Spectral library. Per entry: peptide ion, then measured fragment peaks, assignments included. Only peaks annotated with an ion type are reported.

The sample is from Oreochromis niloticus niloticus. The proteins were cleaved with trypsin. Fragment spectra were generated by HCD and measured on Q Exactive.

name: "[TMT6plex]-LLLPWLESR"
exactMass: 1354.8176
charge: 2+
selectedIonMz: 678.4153
data:
  102.055: 5  # immonium E
  112.087: 11  # immonium R-NH3
  157.108: 2  # y1-H2O
  158.092: 19  # y1-NH3
  159.091: 10  # immonium W
  175.119: 44  # y1
  183.149: 3  # internal LP-CO
  211.144: 2  # internal LP
  215.139: 3  # internal LE-CO
  227.175: 3  # internal LL
  230.170: 100  # intact tag
  243.133: 5  # internal LE
  244.140: 2  # y2-H2O
  245.124: 16  # y2-NH3
  256.144: 14  # internal PW-CO
  262.151: 86  # y2
  272.175: 2  # internal WL-CO
  284.139: 33  # internal PW
  300.171: 2  # internal WL
  315.259: 34  # a1
  343.254: 67  # b1
  374.167: 4  # y3-NH3
  391.194: 4  # y3
  397.223: 15  # internal LPW
  428.343: 11  # a2
  456.338: 73  # b2
  487.250: 3  # y4-NH3
  504.277: 4  # y4
  526.267: 7  # internal PWLE
  541.427: 7  # a3
  569.422: 76  # b3
  613.297: 3  # internal PWLES
  666.475: 4  # b4
  669.406: 3  # parent-H2O^2
  690.358: 3  # y5
  769.399: 2  # y6-H2O
  770.383: 10  # y6-NH3
  787.409: 43  # y6
  824.560: 7  # a5
  852.553: 20  # b5
  883.469: 2  # y7-NH3
  900.493: 17  # y7
  937.639: 2  # a6
  965.637: 6  # b6
  1013.576: 26  # y8
  1094.678: 6  # b7
Est. probability: 0.99